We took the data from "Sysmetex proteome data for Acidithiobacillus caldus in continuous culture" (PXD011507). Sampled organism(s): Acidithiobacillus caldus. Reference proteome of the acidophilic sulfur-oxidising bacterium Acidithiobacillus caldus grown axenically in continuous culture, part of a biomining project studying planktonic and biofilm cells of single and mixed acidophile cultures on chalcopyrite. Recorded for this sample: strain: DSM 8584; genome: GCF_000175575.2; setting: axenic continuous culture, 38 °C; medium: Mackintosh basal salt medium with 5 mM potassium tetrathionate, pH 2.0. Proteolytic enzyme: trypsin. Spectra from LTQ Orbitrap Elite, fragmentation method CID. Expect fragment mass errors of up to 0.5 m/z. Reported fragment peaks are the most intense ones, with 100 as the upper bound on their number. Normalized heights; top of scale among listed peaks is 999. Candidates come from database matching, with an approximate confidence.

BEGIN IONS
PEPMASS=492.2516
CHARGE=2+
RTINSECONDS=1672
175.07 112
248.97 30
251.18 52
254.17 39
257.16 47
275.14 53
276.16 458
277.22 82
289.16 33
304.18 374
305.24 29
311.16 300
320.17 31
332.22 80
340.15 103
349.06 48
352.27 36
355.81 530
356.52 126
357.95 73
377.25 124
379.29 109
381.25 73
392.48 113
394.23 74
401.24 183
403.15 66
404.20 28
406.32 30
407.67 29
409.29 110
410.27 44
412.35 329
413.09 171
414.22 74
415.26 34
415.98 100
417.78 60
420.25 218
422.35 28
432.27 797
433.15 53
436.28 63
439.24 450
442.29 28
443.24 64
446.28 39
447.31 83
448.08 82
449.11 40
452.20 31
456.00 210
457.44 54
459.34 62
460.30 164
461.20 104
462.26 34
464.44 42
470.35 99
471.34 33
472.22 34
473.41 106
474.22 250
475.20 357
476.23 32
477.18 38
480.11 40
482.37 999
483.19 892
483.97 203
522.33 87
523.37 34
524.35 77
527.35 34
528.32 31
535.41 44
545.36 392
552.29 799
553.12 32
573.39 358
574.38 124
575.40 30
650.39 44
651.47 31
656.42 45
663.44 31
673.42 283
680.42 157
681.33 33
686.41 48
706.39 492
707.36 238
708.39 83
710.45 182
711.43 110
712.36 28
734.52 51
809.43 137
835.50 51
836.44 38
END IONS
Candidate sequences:
1. [Gln->pyro-Glu]-QAQQLQER (prob. 99%)
Mods: cyclisation to pyroglutamate on the N-terminus
Chemical formula: C40H66N14O15
Monoisotopic mass: 982.4832 Da
Matched intensity: 30%
Bond coverage: 6 of 7
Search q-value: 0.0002
From protein: Nucleoid-associated protein BAE27_06900 (BAE27_06900, A0A1E7YN62)
Neutral mass: 982.489 Da
Assignments:
552.29	b5
432.27	y3
439.24	b4
545.36	y4
304.18	y2
311.16	b3
673.42	y5
401.24	y6^2
680.42	b6
809.43	b7
175.07	y1
433.15	y3 13C
656.42	y5-17
527.35	y4-18
681.33	b6 13C
553.12	b5 13C
663.44	b6-17